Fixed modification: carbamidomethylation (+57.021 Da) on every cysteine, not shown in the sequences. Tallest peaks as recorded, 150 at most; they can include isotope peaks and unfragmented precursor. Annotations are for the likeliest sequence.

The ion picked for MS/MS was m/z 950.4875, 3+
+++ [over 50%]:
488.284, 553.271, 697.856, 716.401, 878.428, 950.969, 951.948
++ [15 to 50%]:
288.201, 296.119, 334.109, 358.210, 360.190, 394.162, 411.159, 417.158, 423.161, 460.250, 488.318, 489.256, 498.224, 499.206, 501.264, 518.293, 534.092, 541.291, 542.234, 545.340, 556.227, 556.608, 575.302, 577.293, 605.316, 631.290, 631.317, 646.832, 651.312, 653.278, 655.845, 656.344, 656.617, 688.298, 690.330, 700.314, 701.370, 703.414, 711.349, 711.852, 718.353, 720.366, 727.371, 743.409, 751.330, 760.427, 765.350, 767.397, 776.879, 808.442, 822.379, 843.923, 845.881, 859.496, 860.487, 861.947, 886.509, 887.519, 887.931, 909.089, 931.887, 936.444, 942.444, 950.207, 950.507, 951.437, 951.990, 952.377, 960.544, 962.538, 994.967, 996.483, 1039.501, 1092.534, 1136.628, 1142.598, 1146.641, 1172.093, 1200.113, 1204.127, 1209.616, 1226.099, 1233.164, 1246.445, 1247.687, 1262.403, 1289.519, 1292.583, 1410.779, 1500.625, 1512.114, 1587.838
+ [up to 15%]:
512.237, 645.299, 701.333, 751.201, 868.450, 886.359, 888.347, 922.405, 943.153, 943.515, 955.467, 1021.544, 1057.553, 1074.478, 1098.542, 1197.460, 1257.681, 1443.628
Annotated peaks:
  288.201 y2+ +LR
  518.293 y4+ +TE
  760.427 y6+ +LE
  859.496 y7+ +V
  960.544 y8+ +T
  1146.641 y10+ +SV
  1247.687 y11+ +T
  1410.779 y12+ +Y
  1204.127 y22++
  1209.616 b14+
  501.264 y4-NH3+
  743.409 y6-NH3+
  943.515 y8-NH3+
  861.947 y15-NH3++
  936.444 b11-H2O+
  1092.534 b13-H2O+
Match: SGGALGPNTAQGVVTEYTSVTVLETELR, 90%
Modifications: none; Elemental formula: C122H201N33O45; Calculated monoisotopic mass: 2848.4454 Da; Neutral mass: 2848.441 Da; Order not shown by the fragments: S1-G6, P7-V14, T15-E16, S19-V20, L23-E24, T25-E26, L27-R28

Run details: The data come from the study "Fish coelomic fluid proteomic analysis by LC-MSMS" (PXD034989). Protease for the digest: trypsin. These spectra were measured on timsTOF Pro.